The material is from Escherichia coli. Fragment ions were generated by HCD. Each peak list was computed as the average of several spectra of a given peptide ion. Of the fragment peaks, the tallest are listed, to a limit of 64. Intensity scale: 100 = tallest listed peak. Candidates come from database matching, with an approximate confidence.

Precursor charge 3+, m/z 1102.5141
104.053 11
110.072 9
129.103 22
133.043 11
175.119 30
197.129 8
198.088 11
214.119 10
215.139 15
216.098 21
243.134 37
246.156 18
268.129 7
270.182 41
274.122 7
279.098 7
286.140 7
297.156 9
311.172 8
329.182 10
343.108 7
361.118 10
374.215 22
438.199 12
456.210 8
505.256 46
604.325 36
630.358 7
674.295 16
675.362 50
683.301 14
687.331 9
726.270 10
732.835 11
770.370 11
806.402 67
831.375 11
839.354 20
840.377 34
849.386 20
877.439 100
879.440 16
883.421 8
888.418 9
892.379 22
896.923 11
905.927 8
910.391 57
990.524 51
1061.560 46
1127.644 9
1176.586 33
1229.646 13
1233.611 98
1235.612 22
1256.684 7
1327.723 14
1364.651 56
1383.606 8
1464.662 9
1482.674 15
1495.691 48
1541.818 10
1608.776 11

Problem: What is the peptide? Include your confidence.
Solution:
#1 EAC(cam)PMHLAPTSSTVNTLMMGDALAMAVMQAR	0.99

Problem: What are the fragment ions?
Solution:
| m/z | ion |
|---|---|
| 175.119 | y1 |
| 246.156 | y2 |
| 374.215 | y3 |
| 505.256 | y4 |
| 604.325 | y5 |
| 675.362 | y6 |
| 806.402 | y7 |
| 877.439 | y8 |
| 990.524 | y9 |
| 1061.560 | y10 |
| 1176.586 | y11 |
| 1233.611 | y12 |
| 1364.651 | y13 |
| 1495.691 | y14 |
| 1608.776 | y15 |
| 361.118 | b3 |
| 726.270 | b6 |
| 839.354 | b7 |
| 910.391 | b8 |
| 1383.606 | b13 |
| 1482.674 | b14 |
| 849.386 | b16^2 |
| 905.927 | b17^2 |
| 343.108 | b3-18 |
| 892.379 | b8-18 |
| 683.301 | b13-18^2 |
| 1464.662 | b14-18 |
| 732.835 | b14-18^2 |
| 840.377 | b16-18^2 |
| 896.923 | b17-18^2 |
| 197.129 | int. TL-18 |
| 198.088 | int. NT-18 |
| 214.119 | int. VN |
| 215.139 | int. TL |
| 216.098 | int. NT |
| 268.129 | int. PTS-18 |
| 274.122 | int. AMA |
| 286.140 | int. PTS |
| 311.172 | int. NTL-18 |
| 329.182 | int. NTL |
| 104.053 | Imm-M |
| 110.072 | Imm-H |
| 133.043 | Imm-C(cam) |

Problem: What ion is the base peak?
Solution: m/z 877.439 corresponds to y8, i.e. the last 8 residues (AMAVMQAR), charge 1+.

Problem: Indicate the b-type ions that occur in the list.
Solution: b3, b6, b7, b8, b13, b14, b16 and b17.